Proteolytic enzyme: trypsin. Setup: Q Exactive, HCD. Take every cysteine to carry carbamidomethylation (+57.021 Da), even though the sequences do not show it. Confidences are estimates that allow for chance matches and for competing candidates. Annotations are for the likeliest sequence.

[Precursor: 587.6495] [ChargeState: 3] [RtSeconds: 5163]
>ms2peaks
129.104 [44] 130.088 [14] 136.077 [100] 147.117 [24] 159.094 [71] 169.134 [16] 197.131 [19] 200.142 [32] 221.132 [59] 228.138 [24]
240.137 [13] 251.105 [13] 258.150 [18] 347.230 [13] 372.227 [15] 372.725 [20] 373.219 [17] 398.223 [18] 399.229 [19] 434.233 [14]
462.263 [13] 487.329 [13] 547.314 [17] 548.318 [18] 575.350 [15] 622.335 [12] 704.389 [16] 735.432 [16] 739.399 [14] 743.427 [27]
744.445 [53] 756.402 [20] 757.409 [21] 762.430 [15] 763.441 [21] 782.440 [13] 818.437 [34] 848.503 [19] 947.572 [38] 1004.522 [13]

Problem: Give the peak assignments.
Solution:
147.117 → y1 +K
347.230 → y3 +SL
462.263 → y4 +D
575.350 → y5 +L
704.389 → y6 +E
818.437 → y7 +N
1004.522 → y8 +W
258.150 → b2 +EK
757.409 → b7
129.104 → y1-H2O
130.088 → y1-NH3
622.335 → y11-H2O^2+
240.137 → b2-H2O
739.399 → b7-H2O
159.094 → immonium W

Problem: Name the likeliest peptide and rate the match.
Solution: EKEISGLWNELDSLK
Confidence: 0.99
Next best: nothing close

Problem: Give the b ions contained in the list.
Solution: b2 and b7.

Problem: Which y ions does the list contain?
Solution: y1, y3, y4, y5, y6, y7 and y8.

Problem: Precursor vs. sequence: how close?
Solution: m/z calculated: 587.6404. Resulting error: +15.6 ppm.